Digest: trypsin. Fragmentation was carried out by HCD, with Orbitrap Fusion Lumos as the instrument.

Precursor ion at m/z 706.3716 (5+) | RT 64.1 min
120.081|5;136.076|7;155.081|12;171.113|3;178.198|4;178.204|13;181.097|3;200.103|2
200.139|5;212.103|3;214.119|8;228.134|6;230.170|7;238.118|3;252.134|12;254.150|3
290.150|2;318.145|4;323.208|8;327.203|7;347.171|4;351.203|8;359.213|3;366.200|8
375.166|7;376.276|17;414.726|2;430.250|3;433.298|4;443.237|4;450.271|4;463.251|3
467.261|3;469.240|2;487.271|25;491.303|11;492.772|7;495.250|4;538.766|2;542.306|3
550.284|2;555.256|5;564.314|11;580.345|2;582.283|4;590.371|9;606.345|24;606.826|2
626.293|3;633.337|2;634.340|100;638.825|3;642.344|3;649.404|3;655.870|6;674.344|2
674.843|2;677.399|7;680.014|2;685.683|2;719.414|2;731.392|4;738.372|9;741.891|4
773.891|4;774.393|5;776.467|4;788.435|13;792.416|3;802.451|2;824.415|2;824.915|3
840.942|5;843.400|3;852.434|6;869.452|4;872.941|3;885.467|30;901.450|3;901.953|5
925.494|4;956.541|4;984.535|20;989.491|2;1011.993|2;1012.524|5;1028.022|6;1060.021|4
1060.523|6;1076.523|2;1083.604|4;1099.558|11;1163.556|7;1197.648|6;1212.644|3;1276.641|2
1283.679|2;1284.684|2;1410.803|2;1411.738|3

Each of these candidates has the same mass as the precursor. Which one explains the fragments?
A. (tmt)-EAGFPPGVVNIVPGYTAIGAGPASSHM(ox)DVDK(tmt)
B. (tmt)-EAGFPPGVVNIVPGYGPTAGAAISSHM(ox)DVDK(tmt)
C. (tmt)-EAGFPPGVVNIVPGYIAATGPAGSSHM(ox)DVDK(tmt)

Answer: B
Matched b and y ion counts: 21 for A, 28 for B and 21 for C.

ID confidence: 0.99
Fragment assignments: 634.340 b(4), 885.467 b(7), 487.271 b(3), 606.345 a(4), 984.535 b(8), 376.276 y(1), 788.435 y(5)-CH4SO, 252.134 internal PPG, 155.081 internal PG, 491.303 y(2), 564.314 internal PPGVVN, 1099.558 y(8)-CH4SO, 738.372 y(12)^2, 590.371 y(3), 351.203 internal PPGV, 214.119 internal VN, 230.170 intact tag, 136.076 immonium Y, 327.203 internal VNI, 1163.556 y(8), 375.166 internal PGYG, 1060.523 y(19)^2+i, 228.134 internal NI, 852.434 y(5), 1028.022 y(19)-CH4SO^2, 1197.648 b(10), 200.139 internal NI-CO, 840.942 y(15)-CH4SO^2, 1012.524 y(7)-CH4SO, 120.081 immonium F, 774.393 y(13)^2+i, 901.953 y(16)^2+i, 318.145 internal PGY, 731.392 b(5), 925.494 y(6)-CH4SO, 1083.604 b(9), 582.283 y(8)^2, 741.891 y(13)-CH4SO^2, 450.271 internal PPGVV, 869.452 y(16)-CH4SO^2, 773.891 y(13)^2, 495.250 y(6)^2, 956.541 a(8), 1060.021 y(19)^2, 467.261 internal PGVVN, 1411.738 y(12)-CH4SO, 430.250 b(2), 872.941 y(15)^2, 792.416 y(14)-CH4SO^2, 901.450 y(16)^2, 254.150 internal PGV, 359.213 b(1), 642.344 y(10)-CH4SO^2, 638.825 y(9)^2, 463.251 y(6)-CH4SO^2, 1212.644 y(9)-CH4SO, 824.915 y(14)^2+i, 606.826 y(9)-CH4SO^2, 824.415 y(14)^2, 550.284 y(8)-CH4SO^2, 538.766 y(7)^2, 674.843 y(10)^2+i, 1284.684 y(10)-CH4SO+i, 989.491 y(6), 200.103 internal AGA, 1283.679 y(10)-CH4SO, 469.240 internal PTAGAA, 580.345 internal PGVVNI, 1076.523 y(7), 674.344 y(10)^2, 1276.641 y(9)